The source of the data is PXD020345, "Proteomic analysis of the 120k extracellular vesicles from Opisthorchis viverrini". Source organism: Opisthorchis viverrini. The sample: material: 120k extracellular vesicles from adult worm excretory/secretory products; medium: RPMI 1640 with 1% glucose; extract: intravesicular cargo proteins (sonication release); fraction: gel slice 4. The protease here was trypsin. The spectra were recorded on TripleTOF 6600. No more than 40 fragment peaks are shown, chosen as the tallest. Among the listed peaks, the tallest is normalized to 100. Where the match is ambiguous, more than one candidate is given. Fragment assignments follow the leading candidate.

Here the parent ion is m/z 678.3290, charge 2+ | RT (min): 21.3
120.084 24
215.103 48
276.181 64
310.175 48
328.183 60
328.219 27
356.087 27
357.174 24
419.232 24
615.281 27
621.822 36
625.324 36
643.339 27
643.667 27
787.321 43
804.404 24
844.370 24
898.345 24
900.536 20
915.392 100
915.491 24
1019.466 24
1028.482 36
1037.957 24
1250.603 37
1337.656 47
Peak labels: 615.281 is y5, 787.321 is y7 +DG, 915.392 is y8 +Q, 1028.482 is y9 +I, 621.822 is y11++ +TL, 215.103 is b2 +[Acetyl]-AT, 328.183 is b3 +L, 898.345 is y8-NH3, 310.175 is b3-H2O, 328.219 is internal TLI, 357.174 is internal IQD
Best candidate: [Acetyl]-ATLIQDGSHDTR, probability 99%
Share of listed intensity explained: 51% | Protein: WD domain, G-beta repeat protein (X801_08905, A0A1S8WLK4) | Neutral mass: 1354.643 Da